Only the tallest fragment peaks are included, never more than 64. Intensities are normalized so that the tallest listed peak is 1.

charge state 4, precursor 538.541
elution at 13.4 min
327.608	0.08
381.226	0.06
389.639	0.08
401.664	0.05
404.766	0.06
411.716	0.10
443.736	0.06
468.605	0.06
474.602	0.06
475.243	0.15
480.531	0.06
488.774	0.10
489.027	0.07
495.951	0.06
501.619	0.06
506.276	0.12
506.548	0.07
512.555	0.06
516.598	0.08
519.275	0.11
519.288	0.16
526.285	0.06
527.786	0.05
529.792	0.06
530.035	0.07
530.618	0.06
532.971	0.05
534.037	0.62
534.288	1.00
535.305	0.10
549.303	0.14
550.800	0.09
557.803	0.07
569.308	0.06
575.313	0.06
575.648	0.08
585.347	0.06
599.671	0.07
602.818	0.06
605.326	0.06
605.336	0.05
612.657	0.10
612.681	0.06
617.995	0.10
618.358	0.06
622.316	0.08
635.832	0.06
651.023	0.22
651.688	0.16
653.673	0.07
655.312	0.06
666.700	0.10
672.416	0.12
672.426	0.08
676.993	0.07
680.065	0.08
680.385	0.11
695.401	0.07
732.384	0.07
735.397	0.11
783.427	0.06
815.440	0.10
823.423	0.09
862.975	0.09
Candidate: EAVQKSRTVDSKSLFHYR
Match confidence: 99%
Elemental formula: C94H151N29O29 | Calculated monoisotopic mass: 2150.1232 Da | Explained intensity: 43% | Cleavages seen: 10 of 17 | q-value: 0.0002 | Source protein: Carbamoyl-phosphate synthase [ammonia], mitochondrial (Cps1, Q8C196) | Taxon: Mus musculus | Residues the ladder does not order: K5-D10, S11-K12, Y17-R18
Fragment matches:
475.243 y3
622.316 y4
735.397 y5
411.716 y6^2
519.275 y8^2
575.313 y14^3
617.995 y15^3
651.023 y16^3
506.276 y17^4
557.803 b10^2
605.326 b16^3
534.037 parent-18^4
534.288 parent-17^4
575.648 y14^3+i

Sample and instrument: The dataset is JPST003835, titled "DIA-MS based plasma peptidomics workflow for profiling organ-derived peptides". The sample was taken from Mus musculus. Conditions of this sample: material: liver; extract: endogenous peptide extract. The peptides were not produced by a protease digestion step. Measured on timsTOF HT.